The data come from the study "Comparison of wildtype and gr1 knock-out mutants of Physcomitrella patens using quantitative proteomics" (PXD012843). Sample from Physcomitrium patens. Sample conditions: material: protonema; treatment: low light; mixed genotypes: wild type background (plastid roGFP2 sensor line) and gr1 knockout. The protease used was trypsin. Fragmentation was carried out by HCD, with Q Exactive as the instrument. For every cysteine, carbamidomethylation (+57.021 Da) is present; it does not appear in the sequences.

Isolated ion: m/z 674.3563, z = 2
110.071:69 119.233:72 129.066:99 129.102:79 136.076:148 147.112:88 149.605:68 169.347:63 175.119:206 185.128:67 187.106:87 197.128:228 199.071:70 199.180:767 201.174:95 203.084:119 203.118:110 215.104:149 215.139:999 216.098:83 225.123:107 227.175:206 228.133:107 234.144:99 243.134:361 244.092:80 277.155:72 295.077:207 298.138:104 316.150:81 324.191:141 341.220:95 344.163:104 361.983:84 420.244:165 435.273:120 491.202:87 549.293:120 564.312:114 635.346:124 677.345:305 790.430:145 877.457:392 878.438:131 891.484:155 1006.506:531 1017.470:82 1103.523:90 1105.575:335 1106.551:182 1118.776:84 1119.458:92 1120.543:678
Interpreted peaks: y1 147.112, y2 234.144, y4 420.244, y5 549.293, y6 677.345, y7 790.430, y8 891.484, y9 1006.506, y10 1105.575, b2 243.134, y1-H2O 129.102, b2-H2O 225.123, b3-H2O 324.191, a2 215.139, internal VDT-H2O 298.138, internal VDT 316.150
Interpretation: EIVDTIQESVSK (confidence 99%)
Mods: none
Elemental formula: C57H98N14O23
Theoretical neutral mass: 1346.6929 Da
Mass error: +3.8 ppm
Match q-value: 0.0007
Protein's organism: Physcomitrium patens
Neutral mass: 1346.698 Da
Order not shown by the fragments: E1-I2, S9-V10
Probable co-eluting peptide: LINENQAEFLR (2+), giving y1 175.119, b2 227.175, b3 341.220, y3 435.273, y4 564.312, y7 877.457, y9 1120.543